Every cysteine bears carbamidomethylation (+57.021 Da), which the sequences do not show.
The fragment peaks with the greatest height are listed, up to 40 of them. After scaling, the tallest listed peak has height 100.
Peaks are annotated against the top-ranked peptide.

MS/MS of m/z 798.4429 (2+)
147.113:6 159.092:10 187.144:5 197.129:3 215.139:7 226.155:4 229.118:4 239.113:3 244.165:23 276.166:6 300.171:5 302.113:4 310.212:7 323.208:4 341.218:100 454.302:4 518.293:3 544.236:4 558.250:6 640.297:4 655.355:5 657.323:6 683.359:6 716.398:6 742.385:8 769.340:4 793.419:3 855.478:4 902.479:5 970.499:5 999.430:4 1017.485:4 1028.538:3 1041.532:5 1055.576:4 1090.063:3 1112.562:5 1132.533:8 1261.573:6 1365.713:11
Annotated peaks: 147.11 [y1], 159.09 [W immonium], 300.17 [b2], 1055.58 [y10]
Proposed peptide: LWLQGIDVQDAPLK
Match probability: 40%
Could also be: LWLQGIDVQDALPK - 20%
Measured neutral mass: 1594.871 Da

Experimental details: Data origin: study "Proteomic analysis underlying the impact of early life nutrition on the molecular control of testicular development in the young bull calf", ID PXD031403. The material is from Bos taurus. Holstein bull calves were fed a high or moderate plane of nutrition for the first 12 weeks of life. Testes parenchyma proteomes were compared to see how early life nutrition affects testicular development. Sample conditions: material: testes parenchyma. The proteins were cleaved with trypsin. Measured on Q Exactive (HCD).